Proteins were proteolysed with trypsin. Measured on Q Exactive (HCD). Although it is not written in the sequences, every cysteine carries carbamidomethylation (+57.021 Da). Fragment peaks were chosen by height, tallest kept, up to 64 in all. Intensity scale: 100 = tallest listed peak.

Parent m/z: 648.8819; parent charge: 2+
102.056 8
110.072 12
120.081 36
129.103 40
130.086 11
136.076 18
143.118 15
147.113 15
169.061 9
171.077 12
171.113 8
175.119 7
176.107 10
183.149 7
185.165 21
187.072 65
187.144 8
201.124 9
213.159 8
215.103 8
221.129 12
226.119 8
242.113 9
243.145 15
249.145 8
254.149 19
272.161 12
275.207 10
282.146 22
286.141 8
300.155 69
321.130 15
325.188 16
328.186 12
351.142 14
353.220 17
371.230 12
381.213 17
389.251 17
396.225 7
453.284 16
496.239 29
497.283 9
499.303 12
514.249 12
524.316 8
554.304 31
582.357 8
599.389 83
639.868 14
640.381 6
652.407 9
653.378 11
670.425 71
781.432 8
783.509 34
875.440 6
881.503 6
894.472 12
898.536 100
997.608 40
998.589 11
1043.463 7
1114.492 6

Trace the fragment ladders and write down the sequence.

Precursor m/z 648.8819, charge 2+, neutral mass 1295.749 Da.

y ladder from the C-terminus, baseline water + proton = 19.018:
y1 147.113: +128.095 = K
y2 275.207: +128.094 = K
y3 389.251: +114.044 = N
y5 599.389: +210.138 = a gap that fits L/I + P (order open)
y6 670.425: +71.036 = A
y7 783.509: +113.084 = L/I
y8 898.536: +115.027 = D
y9 997.608: +99.072 = V
Final y -> MH+: 299.15 = a gap that fits L/I + W (order open)

b ladder from the N-terminus, baseline proton = 1.007:
b? 187.072: +186.065 = a gap that fits W, or A + D, or E + G (order open)
b? 300.155: +113.083 = L/I
b? 514.249: +214.094 = a gap that fits D + V (order open)

Sequence with mass gaps: [186.065]LVDLA[210.138]NKK. L is written for L/I.

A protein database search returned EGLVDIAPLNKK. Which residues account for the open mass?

186.065: EG, 186.064 by calculation
210.138: PL, 210.137 by calculation
Peptide mass: 1295.745 Da (calculated).

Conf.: high, 99%
Assignments:
* 102.056 = a1
* 129.103 = y1-H2O
* 130.086 = y1-NH3
* 143.118 = internal-GL-CO
* 147.113 = y1
* 169.061 = b2-H2O
* 171.113 = internal-GL
* 185.165 = internal-LV-CO
* 187.072 = b2
* 213.159 = internal-LV
* 215.103 = internal-VD
* 243.145 = internal-NK
* 272.161 = a3
* 275.207 = y2
* 282.146 = b3-H2O
* 300.155 = b3
* 325.188 = internal-PLN
* 328.186 = internal-LVD
* 381.213 = b4-H2O
* 389.251 = y3
* 396.225 = internal-APLN
* 453.284 = internal-PLNK
* 496.239 = b5-H2O
* 499.303 = y9 2+
* 514.249 = b5
* 582.357 = y5-NH3
* 599.389 = y5
* 639.868 = p-H2O 2+
* 670.425 = y6
* 783.509 = y7
* 881.503 = y8-NH3
* 898.536 = y8
* 997.608 = y9